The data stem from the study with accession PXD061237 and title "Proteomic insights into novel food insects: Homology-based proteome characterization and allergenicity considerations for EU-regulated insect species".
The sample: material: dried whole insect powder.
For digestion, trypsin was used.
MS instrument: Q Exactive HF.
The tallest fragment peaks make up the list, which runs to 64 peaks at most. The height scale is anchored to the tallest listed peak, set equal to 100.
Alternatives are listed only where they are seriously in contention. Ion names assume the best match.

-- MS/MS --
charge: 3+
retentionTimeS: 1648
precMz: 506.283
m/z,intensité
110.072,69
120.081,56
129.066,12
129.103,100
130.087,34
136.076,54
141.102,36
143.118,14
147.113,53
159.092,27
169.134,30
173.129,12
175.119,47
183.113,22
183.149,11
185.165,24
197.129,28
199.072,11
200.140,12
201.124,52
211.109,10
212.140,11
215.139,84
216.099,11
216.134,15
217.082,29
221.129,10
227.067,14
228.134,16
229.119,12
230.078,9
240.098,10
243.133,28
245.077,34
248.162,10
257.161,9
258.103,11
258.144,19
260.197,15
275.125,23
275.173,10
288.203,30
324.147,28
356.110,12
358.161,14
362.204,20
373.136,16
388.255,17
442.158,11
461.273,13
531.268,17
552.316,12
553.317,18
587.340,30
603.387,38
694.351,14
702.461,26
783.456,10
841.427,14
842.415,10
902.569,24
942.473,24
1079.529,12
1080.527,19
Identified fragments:
* 147.11 = y1
* 275.17 = y2
* 388.26 = y3
* 603.39 = y5
* 702.46 = y6
* 902.57 = y8
* 243.13 = b2
* 358.16 = b3
* 129.10 = y1-H2O
* 130.09 = y1-NH3
* 257.16 = y2-H2O
* 258.14 = y2-NH3
* 215.14 = a2
* 373.14 = internal-DEQ
Best candidate: LEDEQSLVSKLQK
Confidence: 99%
Monoisotopic mass: 1515.8144 Da | Backbone bonds with an ion: 8 of 12 | From protein: Myosin heavy chain isoform L (Mhc, A0A1B1NJ80) | Protein positions: 1101-1113 | Order not shown by the fragments: L1-E2, E4-Q5, S6-L7, S9-K10